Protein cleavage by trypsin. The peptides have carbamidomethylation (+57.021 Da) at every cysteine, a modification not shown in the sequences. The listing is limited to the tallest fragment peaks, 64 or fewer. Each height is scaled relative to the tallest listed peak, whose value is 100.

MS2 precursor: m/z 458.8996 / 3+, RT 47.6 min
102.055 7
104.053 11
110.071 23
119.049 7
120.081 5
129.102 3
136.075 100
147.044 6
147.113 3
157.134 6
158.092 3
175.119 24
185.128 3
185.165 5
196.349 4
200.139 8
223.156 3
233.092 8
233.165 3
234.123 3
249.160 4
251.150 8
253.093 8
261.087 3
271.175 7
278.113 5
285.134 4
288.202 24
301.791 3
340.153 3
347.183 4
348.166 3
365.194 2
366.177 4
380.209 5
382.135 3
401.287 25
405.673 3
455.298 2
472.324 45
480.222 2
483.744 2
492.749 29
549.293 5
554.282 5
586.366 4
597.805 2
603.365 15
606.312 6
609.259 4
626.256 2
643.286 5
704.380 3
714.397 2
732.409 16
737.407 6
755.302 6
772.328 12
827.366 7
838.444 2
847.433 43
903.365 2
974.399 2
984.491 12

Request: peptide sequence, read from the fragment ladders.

Converting the precursor at m/z 458.8996 (3+) to neutral mass gives 1373.677 Da.

y ions read from the C-terminal end; the starting point is water plus a proton (19.018):
y1 175.119: +156.101 = R
y2 288.202: +113.083 = L/I
y3 401.287: +113.085 = L/I
y4 472.324: +71.037 = A
y5 603.365: +131.041 = M
y6 732.409: +129.044 = E
y7 847.433: +115.024 = D
y8 984.491: +137.058 = H
Spacing between the final y ion and MH+: 390.19 = an open gap

b series, read from the N-terminus, beginning at a proton (1.007):
b2 278.113: +277.106 = a gap, perhaps N + Y
b ion 643.286: +365.173 = an open gap
b ion 772.328: +129.042 = E
b ion 903.365: +131.037 = M
b ion 974.399: +71.034 = A
From the last b ion to the whole peptide (MH+, less water): 382.27 = an open gap

From b 278.113, y 984.491 and the neutral mass: 113.09 = L/I

Sequence with mass gaps: [277.106]LHDEMALLR. Mass does not tell L from I, so L stands for either.

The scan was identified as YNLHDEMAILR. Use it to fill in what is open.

277.106: YN, 277.106 by calculation
The whole peptide comes to 1373.676 Da, against 1373.677 measured.

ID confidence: very strong
Matched peaks:
175.119,y1
288.202,y2
401.287,y3
472.324,y4
603.365,y5
732.409,y6
847.433,y7
984.491,y8
492.749,y8^2
549.293,y9^2
606.312,y10^2
278.113,b2
643.286,b5
772.328,b6
903.365,b7
974.399,b8
158.092,y1-NH3
271.175,y2-NH3
455.298,y4-NH3
714.397,y6-H2O
483.744,y8-H2O^2
597.805,y10-NH3^2
261.087,b2-NH3
626.256,b5-NH3
755.302,b6-NH3
157.134,internal-AI-CO
185.128,internal-AI
223.156,internal-LH-CO
251.150,internal-LH
253.093,internal-HD
365.194,internal-NLH
366.177,internal-LHD
382.135,internal-HDE
480.222,internal-NLHD
102.055,imm E
104.053,imm M
110.071,imm H
136.075,imm Y